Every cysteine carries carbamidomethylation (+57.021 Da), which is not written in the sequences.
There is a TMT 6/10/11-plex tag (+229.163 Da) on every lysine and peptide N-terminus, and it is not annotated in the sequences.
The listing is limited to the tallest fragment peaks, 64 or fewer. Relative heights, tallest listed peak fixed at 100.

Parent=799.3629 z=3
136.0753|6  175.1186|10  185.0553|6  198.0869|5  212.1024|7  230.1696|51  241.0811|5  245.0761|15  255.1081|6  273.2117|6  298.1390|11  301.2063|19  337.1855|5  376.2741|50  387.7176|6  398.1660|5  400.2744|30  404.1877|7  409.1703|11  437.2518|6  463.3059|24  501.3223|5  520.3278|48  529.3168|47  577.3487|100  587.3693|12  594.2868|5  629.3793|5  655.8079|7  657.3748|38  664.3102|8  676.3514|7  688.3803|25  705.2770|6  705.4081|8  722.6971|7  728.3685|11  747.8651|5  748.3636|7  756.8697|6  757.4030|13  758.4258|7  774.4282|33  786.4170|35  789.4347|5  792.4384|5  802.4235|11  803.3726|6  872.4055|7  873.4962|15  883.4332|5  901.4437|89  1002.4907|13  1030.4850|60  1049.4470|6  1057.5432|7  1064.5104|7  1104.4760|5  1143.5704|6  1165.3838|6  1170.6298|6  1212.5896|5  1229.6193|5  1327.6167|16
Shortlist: {"AVEQEDELS[Phospho]DVS[Phospho]QGGSK": 0.99}
Molecular formula: C87[13C]8H158N22[15N]2O43P2 | Calculated monoisotopic mass: 2395.0599 Da | Precursor error: +2.9 ppm | Explained intensity: 76% | Source protein: C-Jun-amino-terminal kinase-interacting protein 4 (SPAG9, O60271) | Measured neutral mass: 2395.067 Da | Order not shown by the fragments: S9-V11
Peak labels:
136.0753|6[n/a]  175.1186|10[n/a]  185.0553|6[n/a]  198.0869|5[n/a]  212.1024|7[n/a]  230.1696|51[whole tag]  241.0811|5[n/a]  245.0761|15[internal ED]  255.1081|6[n/a]  273.2117|6[a1]  298.1390|11[n/a]  301.2063|19[b1]  337.1855|5[n/a]  376.2741|50[y1]  387.7176|6[y6-98^2]  398.1660|5[n/a]  400.2744|30[b2]  404.1877|7[n/a]  409.1703|11[n/a]  437.2518|6[y7-98^2]  463.3059|24[y2]  501.3223|5[a3]  520.3278|48[y3]  529.3168|47[b3]  577.3487|100[y4]  587.3693|12[n/a]  594.2868|5[n/a]  629.3793|5[a4]  655.8079|7[n/a]  657.3748|38[b4]  664.3102|8[n/a]  676.3514|7[n/a]  688.3803|25[y5-17]  705.2770|6[n/a]  705.4081|8[y5]  722.6971|7[n/a]  728.3685|11[n/a]  747.8651|5[n/a]  748.3636|7[n/a]  756.8697|6[n/a]  757.4030|13[n/a]  758.4258|7[a5]  774.4282|33[y6-98]  786.4170|35[b5]  789.4347|5[n/a]  792.4384|5[n/a]  802.4235|11[n/a]  803.3726|6[n/a]  872.4055|7[y6]  873.4962|15[y7-98]  883.4332|5[b6-18]  901.4437|89[b6]  1002.4907|13[a7]  1030.4850|60[b7]  1049.4470|6[n/a]  1057.5432|7[n/a]  1064.5104|7[n/a]  1104.4760|5[n/a]  1143.5704|6[b8]  1165.3838|6[n/a]  1170.6298|6[n/a]  1212.5896|5[b9-98]  1229.6193|5[n/a]  1327.6167|16[b10-98]

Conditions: The sample material stems from Homo sapiens. Conditions of this sample: material: cells; medium: IMDM with GlutaMAX and 10% fetal bovine serum; extract: pSer/pThr phosphopeptides (Ti4+-IMAC). Digestion: trypsin. Data were collected with HCD fragmentation on Q Exactive Plus.